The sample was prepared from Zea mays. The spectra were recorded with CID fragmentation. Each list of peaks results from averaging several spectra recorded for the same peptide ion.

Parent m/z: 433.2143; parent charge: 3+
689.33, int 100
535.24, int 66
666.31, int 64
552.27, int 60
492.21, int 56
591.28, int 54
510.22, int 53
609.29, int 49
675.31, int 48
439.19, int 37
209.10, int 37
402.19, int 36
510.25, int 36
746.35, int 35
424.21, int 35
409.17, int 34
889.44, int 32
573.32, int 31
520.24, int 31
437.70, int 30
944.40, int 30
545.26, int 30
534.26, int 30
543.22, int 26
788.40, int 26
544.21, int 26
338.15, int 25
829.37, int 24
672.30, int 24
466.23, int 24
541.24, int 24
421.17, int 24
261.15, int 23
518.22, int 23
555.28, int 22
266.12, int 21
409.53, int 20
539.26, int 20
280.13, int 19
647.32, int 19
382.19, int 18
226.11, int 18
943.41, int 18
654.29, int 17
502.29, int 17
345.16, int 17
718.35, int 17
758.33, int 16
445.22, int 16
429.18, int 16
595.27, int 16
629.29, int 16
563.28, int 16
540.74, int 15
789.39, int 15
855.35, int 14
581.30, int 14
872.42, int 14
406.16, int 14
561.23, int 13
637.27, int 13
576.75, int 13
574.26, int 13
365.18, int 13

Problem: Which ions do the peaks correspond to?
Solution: b2 209.10; y2 261.15; int HQ 266.12; b3 280.13; y5²⁺ 345.16; int VHQ 365.18; int QYN 406.16; b4 409.17; y10³⁺ 409.53; y3 424.21; int HQY 429.18; b8²⁺ 437.70; int HAET 439.19; y7²⁺ 445.22; int TVHQ 466.23; b5-H2O 492.21; b5 510.22; y4-H2O 534.26; y4-NH3 535.24; int HQYN 543.22; y9²⁺ 545.26; y4 552.27; a6 581.30; b6-H2O 591.28; b6 609.29; y5-NH3 672.30; y5 689.33; a7 718.35; b7 746.35; y6 788.40; y6 13C 789.39; y7-NH3 872.42; y7 889.44

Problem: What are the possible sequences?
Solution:
#1 AHAETVHQYNK (secure, 99%)